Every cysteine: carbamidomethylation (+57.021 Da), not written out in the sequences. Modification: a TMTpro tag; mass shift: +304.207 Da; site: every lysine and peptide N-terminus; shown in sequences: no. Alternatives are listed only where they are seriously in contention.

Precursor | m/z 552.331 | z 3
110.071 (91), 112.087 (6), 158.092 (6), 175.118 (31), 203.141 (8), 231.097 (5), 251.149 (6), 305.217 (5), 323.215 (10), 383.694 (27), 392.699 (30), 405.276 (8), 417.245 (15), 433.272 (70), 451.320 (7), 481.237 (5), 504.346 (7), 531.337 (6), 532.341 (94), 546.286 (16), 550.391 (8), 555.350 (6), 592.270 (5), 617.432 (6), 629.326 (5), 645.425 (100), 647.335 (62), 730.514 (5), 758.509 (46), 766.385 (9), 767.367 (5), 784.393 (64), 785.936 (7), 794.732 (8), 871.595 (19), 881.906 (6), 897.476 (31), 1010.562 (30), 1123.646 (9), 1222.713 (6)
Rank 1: QVILLHTELER
Certainty: 0.99
Modified residues: only the fixed ones | Explained intensity: 92% | Cleavages seen: 9 of 10 | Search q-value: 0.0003 | From protein: Dephospho-CoA kinase domain-containing protein (DCAKD, Q8WVC6) | Neutral mass: 1653.971 Da | Order not fixed by the main ion series: L9-E10
Fragment assignments: 110.071 [imm. H]; 112.087 [imm. R-17]; 158.092 [y1-17]; 175.118 [y1]; 231.097 [internal-TE]; 251.149 [internal-LH]; 383.694 [y6-18^2]; 392.699 [y6^2]; 405.276 [a1]; 417.245 [y3]; 433.272 [b1]; 481.237 [internal-LHTE]; 504.346 [a2]; 532.341 [b2]; 546.286 [y4]; 555.350 [b7^2]; 617.432 [a3]; 629.326 [y5-18]; 645.425 [b3]; 647.335 [y5]; 730.514 [a4]; 758.509 [b4]; 766.385 [y6-18]; 767.367 [y6-17]; 784.393 [y6]; 871.595 [b5]; 897.476 [y7]; 1010.562 [y8]; 1123.646 [y9]; 1222.713 [y10]

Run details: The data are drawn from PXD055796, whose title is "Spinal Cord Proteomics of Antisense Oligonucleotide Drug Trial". Organism(s): Homo sapiens. Sample details: run type: fraction series; material: spinal cord tissue; extract: high-pH reversed-phase peptide fraction; fraction: 87. Digestion enzyme: trypsin. The instrument in this experiment was Orbitrap Astral; ions were fragmented by HCD.